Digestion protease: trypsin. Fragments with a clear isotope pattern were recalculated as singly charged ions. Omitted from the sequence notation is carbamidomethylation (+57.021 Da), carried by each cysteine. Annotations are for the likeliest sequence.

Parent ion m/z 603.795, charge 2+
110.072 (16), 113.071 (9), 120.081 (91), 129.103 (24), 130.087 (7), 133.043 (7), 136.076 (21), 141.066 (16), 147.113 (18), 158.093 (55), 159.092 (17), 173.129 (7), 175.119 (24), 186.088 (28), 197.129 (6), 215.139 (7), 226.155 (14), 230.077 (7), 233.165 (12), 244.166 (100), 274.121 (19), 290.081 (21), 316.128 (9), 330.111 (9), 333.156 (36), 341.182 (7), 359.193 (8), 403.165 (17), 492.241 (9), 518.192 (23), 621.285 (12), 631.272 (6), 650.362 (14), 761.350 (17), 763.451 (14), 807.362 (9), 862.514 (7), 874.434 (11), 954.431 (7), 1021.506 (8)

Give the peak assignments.
147.113: y1 +K; 244.166: y2 +P; 359.193: y3 +D; 761.350: y6 +CEI; 874.434: y7 +I; 1021.506: y8 +F; 186.088: b2 +NA; 333.156: b3 +F; 129.103: y1-H2O; 130.087: y1-NH3; 226.155: y2-H2O; 341.182: y3-H2O; 316.128: b3-NH3; 158.093: a2; 274.121: int IC; 290.081: int CE; 403.165: int ICE; 518.192: int CEID; 120.081: imm F; 133.043: imm C(cam)

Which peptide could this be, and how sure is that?
NAFICEIDPK
How sure: 0.99
Other candidates: none in contention